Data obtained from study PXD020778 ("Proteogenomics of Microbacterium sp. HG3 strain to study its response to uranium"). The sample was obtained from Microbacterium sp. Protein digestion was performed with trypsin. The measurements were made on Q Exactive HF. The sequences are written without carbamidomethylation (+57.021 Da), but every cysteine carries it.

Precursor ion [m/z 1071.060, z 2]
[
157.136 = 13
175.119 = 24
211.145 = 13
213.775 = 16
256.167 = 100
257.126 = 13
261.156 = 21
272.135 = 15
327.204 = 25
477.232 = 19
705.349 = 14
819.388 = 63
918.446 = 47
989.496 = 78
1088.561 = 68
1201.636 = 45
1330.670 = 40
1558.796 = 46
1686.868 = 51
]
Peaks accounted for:
b3: 256.17
internal-AQG: 257.13
y2: 261.16
b4: 327.20
y4: 477.23
y6: 705.35
y7: 819.39
y8: 918.45
y9: 989.50
y10: 1088.56
y11: 1201.64
y12: 1330.67
y14: 1558.80
y16: 1686.87
Best hit: AALAQGADLEIVAVNDLTDNK [tentative] / AALAQGADIEIVAVNDLTDNK [tentative]
The I/L forms fit the peaks equally well.
Observed mass: 2140.105 Da